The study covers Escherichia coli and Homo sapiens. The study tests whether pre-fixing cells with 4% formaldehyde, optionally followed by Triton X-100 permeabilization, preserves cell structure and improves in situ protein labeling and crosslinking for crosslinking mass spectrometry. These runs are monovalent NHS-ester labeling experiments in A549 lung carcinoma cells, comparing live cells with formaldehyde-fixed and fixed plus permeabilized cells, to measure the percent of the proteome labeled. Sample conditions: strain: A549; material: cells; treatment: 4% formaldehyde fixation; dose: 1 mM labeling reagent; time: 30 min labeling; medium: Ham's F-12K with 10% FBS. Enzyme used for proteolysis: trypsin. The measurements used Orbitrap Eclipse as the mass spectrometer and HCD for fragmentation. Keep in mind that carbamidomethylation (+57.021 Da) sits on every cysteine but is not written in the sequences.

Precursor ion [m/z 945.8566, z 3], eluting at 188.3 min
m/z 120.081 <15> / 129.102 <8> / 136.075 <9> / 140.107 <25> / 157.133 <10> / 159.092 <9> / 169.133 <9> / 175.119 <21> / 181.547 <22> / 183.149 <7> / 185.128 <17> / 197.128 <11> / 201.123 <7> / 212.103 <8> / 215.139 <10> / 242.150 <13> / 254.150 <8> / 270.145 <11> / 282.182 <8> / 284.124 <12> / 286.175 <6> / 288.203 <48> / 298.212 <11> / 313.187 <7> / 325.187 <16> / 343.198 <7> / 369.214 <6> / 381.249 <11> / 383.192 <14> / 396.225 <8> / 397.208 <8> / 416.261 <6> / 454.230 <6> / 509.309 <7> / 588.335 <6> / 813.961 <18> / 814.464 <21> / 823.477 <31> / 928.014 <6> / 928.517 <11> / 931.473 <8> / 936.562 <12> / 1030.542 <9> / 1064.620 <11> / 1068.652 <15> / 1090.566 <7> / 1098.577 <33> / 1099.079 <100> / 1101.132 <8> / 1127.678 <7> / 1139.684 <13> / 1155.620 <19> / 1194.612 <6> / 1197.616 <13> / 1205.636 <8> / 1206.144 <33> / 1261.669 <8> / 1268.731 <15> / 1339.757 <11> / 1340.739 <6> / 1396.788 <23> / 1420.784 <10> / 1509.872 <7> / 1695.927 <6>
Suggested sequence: LALQTIPEDLDLRDDSLLK[+56.0262]NLDIR
Assignment confidence: long shot
Annotation:
- y1+, 175.119
- y2+, 288.203
- y9+, 1127.678
- y13++, 813.961
- y15++, 928.014
- y18++, 1098.577
- y20++, 1205.636
- b2+, 185.128
- b3+, 298.212
- b5-H2O+, 509.309
- a2+, 157.133
- ALQ internal, 313.187
- LQT-H2O internal, 325.187
- LQT internal, 343.198
- y13++ 13C, 814.464
- y15++ 13C, 928.517